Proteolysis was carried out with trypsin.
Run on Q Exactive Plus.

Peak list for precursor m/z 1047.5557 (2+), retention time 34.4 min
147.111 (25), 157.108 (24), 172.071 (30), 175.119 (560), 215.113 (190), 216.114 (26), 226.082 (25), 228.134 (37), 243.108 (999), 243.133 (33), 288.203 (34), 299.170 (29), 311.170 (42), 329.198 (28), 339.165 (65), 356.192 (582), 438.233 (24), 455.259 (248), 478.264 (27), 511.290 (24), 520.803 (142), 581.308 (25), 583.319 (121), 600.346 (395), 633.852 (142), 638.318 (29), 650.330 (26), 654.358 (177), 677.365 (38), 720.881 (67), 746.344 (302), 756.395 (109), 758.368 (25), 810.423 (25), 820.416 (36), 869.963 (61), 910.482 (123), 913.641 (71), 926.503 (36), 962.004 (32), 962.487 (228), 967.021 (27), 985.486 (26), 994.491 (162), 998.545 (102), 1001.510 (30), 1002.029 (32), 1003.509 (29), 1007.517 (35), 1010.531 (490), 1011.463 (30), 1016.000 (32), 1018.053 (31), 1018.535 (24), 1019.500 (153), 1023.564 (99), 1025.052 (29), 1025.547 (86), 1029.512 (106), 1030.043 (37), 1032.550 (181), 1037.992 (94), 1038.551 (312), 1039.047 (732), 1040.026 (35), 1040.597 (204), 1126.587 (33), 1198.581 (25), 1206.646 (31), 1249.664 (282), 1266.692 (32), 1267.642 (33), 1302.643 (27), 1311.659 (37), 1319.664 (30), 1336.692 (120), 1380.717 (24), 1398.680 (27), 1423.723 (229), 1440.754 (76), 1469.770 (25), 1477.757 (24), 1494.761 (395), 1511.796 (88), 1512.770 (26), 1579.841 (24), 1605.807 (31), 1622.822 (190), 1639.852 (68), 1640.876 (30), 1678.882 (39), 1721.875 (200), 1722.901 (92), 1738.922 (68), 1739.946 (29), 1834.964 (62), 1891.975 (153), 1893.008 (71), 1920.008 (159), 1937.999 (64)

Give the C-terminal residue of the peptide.
R, that is, arginine.

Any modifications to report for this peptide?
Yes, as follows: carbamidomethylation on the N-terminus.

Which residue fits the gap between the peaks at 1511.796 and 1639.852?
A difference of 128.056 is observed; it matches glutamine (Q), residue mass 128.059.

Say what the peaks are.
{"y(1)+ +R": 175.119, "y(2)+ +I": 288.203, "y(5)+ +PQS": 600.346, "y(9)+": 1040.597, "y(9)++": 520.803, "y(11)+ +PE": 1266.692, "y(11)++": 633.852, "y(12)++ +S": 677.365, "y(13)+ +S": 1440.754, "y(13)++": 720.881, "y(14)+ +A": 1511.796, "y(14)++": 756.395, "y(15)+ +Q": 1639.852, "y(16)+ +V": 1738.922, "y(16)++": 869.963, "y(17)++ +I": 926.503, "b(1)+ +(cam)-N": 172.071, "b(2)+ +A": 243.108, "b(3)+ +I": 356.192, "b(4)+ +V": 455.259, "b(5)+ +Q": 583.319, "b(6)+ +A": 654.358, "b(14)+": 1494.761, "b(18)+": 1920.008, "y(1)-H2O+": 157.108, "y(8)-NH3+": 910.482, "y(9)-NH3+": 1023.564, "y(11)-NH3+": 1249.664, "y(12)-NH3+": 1336.692, "y(13)-NH3+": 1423.723, "y(15)-NH3+": 1622.822, "y(16)-NH3+": 1721.875, "y(17)-NH3+": 1834.964, "b(2)-NH3+": 226.082, "b(3)-NH3+": 339.165, "b(4)-NH3+": 438.233, "a(2)+": 215.113, "precursor-H2O++": 1038.551, "precursor-NH3++": 1039.047, "int. VQ": 228.134, "int. EL": 243.133, "int. VQA": 299.170}

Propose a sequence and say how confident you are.
(cam)-NAIVQASSPELGNRPQSIR
Match probability: 0.85
Runners-up: another sequence or form [0.15]